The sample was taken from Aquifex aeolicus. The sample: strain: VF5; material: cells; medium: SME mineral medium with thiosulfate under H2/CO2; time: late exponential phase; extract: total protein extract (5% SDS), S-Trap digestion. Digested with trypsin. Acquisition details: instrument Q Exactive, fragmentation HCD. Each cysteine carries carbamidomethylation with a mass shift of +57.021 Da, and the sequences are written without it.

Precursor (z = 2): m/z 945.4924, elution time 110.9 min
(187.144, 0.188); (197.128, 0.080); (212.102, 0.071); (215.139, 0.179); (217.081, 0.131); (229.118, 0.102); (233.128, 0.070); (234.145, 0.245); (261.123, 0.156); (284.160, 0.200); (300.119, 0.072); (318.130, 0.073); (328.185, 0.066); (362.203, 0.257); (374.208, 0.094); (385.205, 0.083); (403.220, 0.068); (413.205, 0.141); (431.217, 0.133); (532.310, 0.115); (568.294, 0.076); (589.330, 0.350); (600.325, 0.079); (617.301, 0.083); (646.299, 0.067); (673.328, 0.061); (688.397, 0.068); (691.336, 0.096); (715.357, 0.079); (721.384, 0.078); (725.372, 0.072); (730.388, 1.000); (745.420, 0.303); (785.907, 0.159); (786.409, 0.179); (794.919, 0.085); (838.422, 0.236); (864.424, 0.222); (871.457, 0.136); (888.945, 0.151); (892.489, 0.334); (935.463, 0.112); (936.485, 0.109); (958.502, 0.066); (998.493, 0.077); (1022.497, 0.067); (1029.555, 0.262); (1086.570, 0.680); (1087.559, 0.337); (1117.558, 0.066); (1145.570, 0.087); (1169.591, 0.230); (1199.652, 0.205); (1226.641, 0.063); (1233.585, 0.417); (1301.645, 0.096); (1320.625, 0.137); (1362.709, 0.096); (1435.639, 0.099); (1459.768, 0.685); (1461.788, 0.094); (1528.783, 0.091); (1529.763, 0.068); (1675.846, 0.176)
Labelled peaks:
234.145: y2 +SK
362.203: y4 +GA
532.310: y6 +GI
589.330: y7 +G
688.397: y8 +V
745.420: y9 +G
892.489: y10 +F
1029.555: y11 +H
1086.570: y12 +G
1199.652: y13 +L
600.325: y13²⁺
1362.709: y14 +Y
1459.768: y15 +P
730.388: y15²⁺
794.919: y16²⁺ +E
1675.846: y17 +S
838.422: y17²⁺
888.945: y18²⁺ +T
215.139: b2 +IT
431.217: b4 +SE
691.336: b6 +PY
998.493: b9 +LGH
1145.570: b10 +F
1301.645: b12 +GV
1528.783: b15 +GGI
721.384: y15-H2O²⁺
785.907: y16-H2O²⁺
197.128: b2-H2O
284.160: b3-H2O
413.205: b4-H2O
673.328: b6-H2O
786.409: b7-H2O
187.144: a2
403.220: a4
936.485: precursor-H2O²⁺
217.081: int(SE)
233.128: int(PY-CO)
261.123: int(PY)
300.119: int(TSE-H2O)
318.130: int(TSE)
374.208: int(PYL)
715.357: int(PYLGHF)
Ranked matches:
- ITSEPYLGHFGVGGIGASK, very high
Mods: none
Calculated mass: 1888.9683 Da
Precursor mass error: +1.0 ppm
Intensity explained: 75%
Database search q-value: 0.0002
Taxon: Aquifex aeolicus
Observed mass: 1888.970 Da
Cleavage: one end was not made by the enzyme